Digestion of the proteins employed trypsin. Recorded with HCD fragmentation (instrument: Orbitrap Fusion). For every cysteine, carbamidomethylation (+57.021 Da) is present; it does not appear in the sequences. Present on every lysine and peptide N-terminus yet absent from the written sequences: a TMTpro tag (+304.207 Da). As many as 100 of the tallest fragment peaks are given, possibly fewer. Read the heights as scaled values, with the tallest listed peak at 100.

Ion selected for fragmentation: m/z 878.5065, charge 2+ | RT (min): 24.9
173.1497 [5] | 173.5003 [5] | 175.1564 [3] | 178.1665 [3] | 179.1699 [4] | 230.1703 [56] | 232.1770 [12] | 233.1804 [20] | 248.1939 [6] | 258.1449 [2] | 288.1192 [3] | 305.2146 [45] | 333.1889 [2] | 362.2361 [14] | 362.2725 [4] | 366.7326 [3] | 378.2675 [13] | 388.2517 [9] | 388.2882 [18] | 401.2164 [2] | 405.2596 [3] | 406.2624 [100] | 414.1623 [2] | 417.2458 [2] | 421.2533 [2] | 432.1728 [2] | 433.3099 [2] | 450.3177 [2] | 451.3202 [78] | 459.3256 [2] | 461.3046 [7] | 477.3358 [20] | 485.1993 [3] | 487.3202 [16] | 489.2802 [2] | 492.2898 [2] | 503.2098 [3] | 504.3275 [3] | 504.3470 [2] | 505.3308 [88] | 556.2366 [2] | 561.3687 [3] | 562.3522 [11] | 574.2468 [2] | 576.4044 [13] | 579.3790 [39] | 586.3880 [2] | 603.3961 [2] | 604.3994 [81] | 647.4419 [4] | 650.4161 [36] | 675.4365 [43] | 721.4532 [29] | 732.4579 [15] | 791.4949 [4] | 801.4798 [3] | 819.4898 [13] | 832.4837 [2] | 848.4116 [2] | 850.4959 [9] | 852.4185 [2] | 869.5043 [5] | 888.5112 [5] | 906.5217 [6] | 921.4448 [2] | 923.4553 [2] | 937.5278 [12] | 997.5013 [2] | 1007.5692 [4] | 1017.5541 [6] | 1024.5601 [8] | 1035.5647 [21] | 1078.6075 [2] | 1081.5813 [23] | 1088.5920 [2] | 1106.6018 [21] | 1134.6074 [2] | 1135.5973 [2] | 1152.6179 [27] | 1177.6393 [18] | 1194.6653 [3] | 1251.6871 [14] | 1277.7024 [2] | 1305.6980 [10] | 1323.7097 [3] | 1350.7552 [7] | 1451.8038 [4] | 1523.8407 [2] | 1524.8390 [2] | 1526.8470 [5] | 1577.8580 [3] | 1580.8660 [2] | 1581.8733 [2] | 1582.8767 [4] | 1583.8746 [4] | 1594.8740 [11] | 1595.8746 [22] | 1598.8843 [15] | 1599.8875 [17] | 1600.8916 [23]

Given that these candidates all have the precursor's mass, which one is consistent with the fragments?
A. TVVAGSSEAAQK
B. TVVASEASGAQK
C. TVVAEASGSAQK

Result: A, TVVAGSSEAAQK. Matched b and y fragment ions: 22 for A, 14 for B and 14 for C.

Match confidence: very strong, 99%
Annotated peaks:
  406.2624 b1
  505.3308 b2
  604.3994 b3
  451.3202 y1
  305.2146 cleaved tag
  675.4365 b4
  579.3790 y2
  650.4161 y3
  721.4532 y4
  1152.6179 y9
  1081.5813 y8
  1106.6018 b9
  1035.5647 b8
  477.3358 a2
  1177.6393 b10
  487.3202 b2-18
  732.4579 b5
  1251.6871 y10
  378.2675 a1
  576.4044 a3
  819.4898 b6
  937.5278 y6
  562.3522 y2-17
  1305.6980 b11
  850.4959 y5
  1024.5601 y7
  1350.7552 y11
  906.5217 b7
  1017.5541 b8-18
  888.5112 b7-18
  869.5043 parent-18(2+)
  791.4949 a6
  1007.5692 a8
  647.4419 a4
  561.3687 y2-18
  801.4798 b6-18
  288.1192 internal SEA
  832.4837 y5-18
  1078.6075 a9
  433.3099 y1-18
  1135.5973 y9-17
  586.3880 b3-18
  1134.6074 y9-18
  1277.7024 a11
  1088.5920 b9-18